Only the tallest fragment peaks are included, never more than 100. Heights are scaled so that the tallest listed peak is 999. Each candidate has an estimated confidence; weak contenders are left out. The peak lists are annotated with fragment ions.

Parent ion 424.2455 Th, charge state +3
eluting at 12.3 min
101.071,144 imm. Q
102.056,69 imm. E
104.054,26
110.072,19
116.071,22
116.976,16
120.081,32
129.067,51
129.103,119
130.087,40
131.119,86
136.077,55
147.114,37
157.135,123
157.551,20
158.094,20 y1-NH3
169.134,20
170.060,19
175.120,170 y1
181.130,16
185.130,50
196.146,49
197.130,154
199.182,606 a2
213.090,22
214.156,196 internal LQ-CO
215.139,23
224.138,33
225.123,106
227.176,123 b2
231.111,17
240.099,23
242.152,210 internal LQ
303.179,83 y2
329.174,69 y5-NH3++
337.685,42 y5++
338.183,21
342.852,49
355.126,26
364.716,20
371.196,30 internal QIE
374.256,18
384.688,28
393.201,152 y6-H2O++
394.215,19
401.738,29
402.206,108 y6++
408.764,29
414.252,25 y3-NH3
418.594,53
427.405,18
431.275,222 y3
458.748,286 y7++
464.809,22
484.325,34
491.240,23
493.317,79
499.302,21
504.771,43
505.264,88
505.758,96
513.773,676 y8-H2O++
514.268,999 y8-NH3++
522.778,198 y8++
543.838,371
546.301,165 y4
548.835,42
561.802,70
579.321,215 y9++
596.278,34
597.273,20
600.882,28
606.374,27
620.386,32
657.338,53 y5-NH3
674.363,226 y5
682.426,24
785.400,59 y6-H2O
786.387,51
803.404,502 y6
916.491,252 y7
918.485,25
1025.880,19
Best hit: LLQIEQDKQR 99%
Modified residues: none; Molecular formula: C54H95N17O18; Calculated monoisotopic mass: 1269.7041 Da; Intensity explained: 69%; Backbone bonds with an ion: 9 of 9; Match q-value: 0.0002; Measured neutral mass: 1269.715 Da; Order not fixed by the main ion series: none

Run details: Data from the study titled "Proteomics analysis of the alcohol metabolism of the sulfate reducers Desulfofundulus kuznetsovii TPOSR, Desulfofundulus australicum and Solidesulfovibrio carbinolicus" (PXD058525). The sample: material: cells; genotype: wild type; treatment: electron donor: ethanol; dose: 20 mM; medium: sulfate basal medium with cobalt and vitamin B12; time: mid-exponential phase. Peptides were produced with trypsin as the protease. Acquisition details: instrument Orbitrap Exploris 480, fragmentation HCD.